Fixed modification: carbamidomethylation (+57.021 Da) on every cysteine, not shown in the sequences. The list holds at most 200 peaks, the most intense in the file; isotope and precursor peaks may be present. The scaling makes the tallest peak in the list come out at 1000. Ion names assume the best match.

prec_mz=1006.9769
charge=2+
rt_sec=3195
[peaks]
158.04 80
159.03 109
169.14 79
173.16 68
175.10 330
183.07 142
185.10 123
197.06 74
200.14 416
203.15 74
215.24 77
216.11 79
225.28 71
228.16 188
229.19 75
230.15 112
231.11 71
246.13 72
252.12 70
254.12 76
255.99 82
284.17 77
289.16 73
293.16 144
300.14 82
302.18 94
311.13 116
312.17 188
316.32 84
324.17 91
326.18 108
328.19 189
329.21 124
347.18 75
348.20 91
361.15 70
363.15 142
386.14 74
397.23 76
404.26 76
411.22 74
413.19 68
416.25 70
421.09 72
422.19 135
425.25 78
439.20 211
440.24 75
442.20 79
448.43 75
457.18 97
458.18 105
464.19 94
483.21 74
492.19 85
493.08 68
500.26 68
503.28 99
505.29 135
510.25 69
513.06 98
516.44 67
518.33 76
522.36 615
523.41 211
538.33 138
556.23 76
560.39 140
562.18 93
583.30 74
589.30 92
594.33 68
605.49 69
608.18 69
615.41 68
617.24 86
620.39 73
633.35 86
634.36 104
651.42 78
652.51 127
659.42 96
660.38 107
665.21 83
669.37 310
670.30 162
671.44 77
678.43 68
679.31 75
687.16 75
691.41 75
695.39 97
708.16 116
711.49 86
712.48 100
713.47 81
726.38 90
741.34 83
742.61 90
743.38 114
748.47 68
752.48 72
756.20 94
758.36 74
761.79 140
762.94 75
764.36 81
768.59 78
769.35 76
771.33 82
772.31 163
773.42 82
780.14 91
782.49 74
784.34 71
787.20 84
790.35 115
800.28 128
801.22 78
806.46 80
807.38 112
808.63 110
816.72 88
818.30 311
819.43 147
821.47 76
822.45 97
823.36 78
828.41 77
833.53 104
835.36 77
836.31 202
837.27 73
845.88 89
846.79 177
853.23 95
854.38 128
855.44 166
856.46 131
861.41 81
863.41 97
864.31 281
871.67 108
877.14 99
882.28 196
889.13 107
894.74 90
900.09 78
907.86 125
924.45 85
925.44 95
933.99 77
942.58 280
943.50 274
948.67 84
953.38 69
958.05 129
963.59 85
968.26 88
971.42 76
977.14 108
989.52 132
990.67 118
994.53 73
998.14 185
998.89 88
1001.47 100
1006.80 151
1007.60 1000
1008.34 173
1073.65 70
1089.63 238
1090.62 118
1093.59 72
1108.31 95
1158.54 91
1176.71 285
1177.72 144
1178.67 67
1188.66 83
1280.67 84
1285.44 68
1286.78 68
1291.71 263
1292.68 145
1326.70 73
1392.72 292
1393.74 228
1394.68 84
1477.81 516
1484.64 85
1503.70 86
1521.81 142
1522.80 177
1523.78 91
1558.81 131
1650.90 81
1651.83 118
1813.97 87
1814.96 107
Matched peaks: 175.10 (y1), 183.07 (b2-NH3), 200.14 (b2), 312.17 (y2), 363.15 (b3), 425.25 (y3), 492.19 (b4), 505.29 (y4-NH3), 522.36 (y4), 523.41 (y4 13C), 651.42 (y5-H2O), 669.37 (y5), 670.30 (y5 13C), 768.59 (y6), 855.44 (y7), 924.45 (b8), 942.58 (y8), 998.14 (prec-H2O 2+), 1089.63 (y9), 1090.62 (y9 13C), 1158.54 (b10), 1176.71 (y10), 1177.72 (y10 13C), 1291.71 (y11), 1292.68 (y11 13C), 1392.72 (y12), 1393.74 (y12 13C), 1521.81 (y13), 1650.90 (y14), 1813.97 (y15), 1814.96 (y15 13C)
Sequence: AQYEETDSFSSVFPLHR
Estimated probability: 99%
Lower-ranked matches: none in contention
Modified residues: none
Theoretical neutral mass: 2011.9276 Da
Error: +5.8 ppm
Intensity explained: 25%
Bonds covered: 15 of 16
Source protein: Uncharacterized protein (Tb11.02.5570, Q384P8)
Observed mass: 2011.939 Da

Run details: This sample is of Trypanosoma brucei origin. The study asks how the organizer protein RESC14 shapes protein interactions within the RNA editing substrate binding complex in Trypanosoma brucei mitochondria. RESC6 and RESC8 were TurboID-tagged in a RESC14 RNAi background, biotinylated mitochondrial proteins were pulled down with streptavidin, and the parental 29-13 cells served as the negative control. Sample details: strain: procyclic form 29-13; material: mitochondrial extract; extract: streptavidin pulldown of biotinylated proteins; genotype: RESC6-TurboID, RESC14 RNAi. Digestion was done with trypsin. The mass spectrometer used was Orbitrap Fusion Lumos, with HCD as the fragmentation method. Fragment tolerance: 0.5 m/z.